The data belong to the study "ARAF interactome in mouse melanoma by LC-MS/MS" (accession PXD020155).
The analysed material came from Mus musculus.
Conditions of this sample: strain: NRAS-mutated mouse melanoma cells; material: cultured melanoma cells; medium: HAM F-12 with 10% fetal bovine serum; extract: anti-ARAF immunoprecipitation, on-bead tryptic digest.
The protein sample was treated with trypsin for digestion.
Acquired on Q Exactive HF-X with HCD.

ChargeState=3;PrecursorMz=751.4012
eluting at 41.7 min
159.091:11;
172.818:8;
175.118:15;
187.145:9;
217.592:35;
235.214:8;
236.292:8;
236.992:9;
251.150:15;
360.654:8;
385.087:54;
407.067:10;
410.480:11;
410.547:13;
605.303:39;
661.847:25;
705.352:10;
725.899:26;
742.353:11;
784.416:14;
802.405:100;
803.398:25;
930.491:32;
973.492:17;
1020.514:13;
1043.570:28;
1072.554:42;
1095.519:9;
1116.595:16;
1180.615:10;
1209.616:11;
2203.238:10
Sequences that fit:
- SVSRNPFANVHLKPTVTNDR, 90%
PTMs: none
Calculated mass: 2251.1822 Da
Precursor mass error: -0.2 ppm
Intensity explained: 55%
Cleavages seen: 7 of 19
Protein: BAR/IMD domain-containing adapter protein 2 (Baiap2, Q8BKX1)
Protein positions: 510-529
Order not shown by the fragments: S1-N9, T15-D19
Annotated peaks:
159.091:11 none;
172.818:8 none;
175.118:15 y1;
187.145:9 none;
217.592:35 none;
235.214:8 none;
236.292:8 none;
236.992:9 none;
251.150:15 internal HL;
360.654:8 none;
385.087:54 none;
407.067:10 none;
410.480:11 none;
410.547:13 none;
605.303:39 b11++;
661.847:25 b12++;
705.352:10 y6;
725.899:26 b13++;
742.353:11 none;
784.416:14 none;
802.405:100 y7;
803.398:25 none;
930.491:32 y8;
973.492:17 b9;
1020.514:13 none;
1043.570:28 y9;
1072.554:42 b10;
1095.519:9 none;
1116.595:16 none;
1180.615:10 none;
1209.616:11 b11;
2203.238:10 none